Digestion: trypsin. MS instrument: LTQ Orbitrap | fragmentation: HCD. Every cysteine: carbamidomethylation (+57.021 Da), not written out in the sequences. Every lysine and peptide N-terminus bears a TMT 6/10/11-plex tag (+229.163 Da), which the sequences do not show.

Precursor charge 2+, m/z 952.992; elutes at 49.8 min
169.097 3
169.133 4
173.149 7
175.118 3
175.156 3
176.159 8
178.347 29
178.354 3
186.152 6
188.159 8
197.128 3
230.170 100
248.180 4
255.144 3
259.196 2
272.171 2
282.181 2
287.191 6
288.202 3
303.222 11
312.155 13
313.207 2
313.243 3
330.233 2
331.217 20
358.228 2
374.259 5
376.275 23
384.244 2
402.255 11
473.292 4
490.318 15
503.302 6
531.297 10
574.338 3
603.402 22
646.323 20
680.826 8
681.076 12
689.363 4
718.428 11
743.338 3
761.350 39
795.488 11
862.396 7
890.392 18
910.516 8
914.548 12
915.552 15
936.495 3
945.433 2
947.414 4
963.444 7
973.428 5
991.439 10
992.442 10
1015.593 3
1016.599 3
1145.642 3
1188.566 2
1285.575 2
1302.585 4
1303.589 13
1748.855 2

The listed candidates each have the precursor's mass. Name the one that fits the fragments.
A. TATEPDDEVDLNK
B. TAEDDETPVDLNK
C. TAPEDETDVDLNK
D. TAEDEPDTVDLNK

Choose B, TAEDDETPVDLNK. Matched b and y ion counts: 9 for A, 14 for B, 7 for C and 9 for D.

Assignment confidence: confident
Marked peaks: y1+ at 376.275 | y2+ at 490.318 | y3+ at 603.402 | y4+ at 718.428 | y6+ at 914.548 | y7+ at 1015.593 | b1+ at 331.217 | b2+ at 402.255 | b3+ at 531.297 | b4+ at 646.323 | b5+ at 761.350 | b6+ at 890.392 | b7+ at 991.439 | b10+ at 1302.585 | y2-NH3+ at 473.292 | b2-H2O+ at 384.244 | b5-H2O+ at 743.338 | b7-H2O+ at 973.428 | a1+ at 303.222 | a2+ at 374.259 | a3+ at 503.302 | a6+ at 862.396 | a7+ at 963.444 | internal PV-CO at 169.133 | internal PV at 197.128 | internal PVD at 312.155 | whole tag at 230.170 | b7+ 13C at 992.442 | y7+ 13C at 1016.599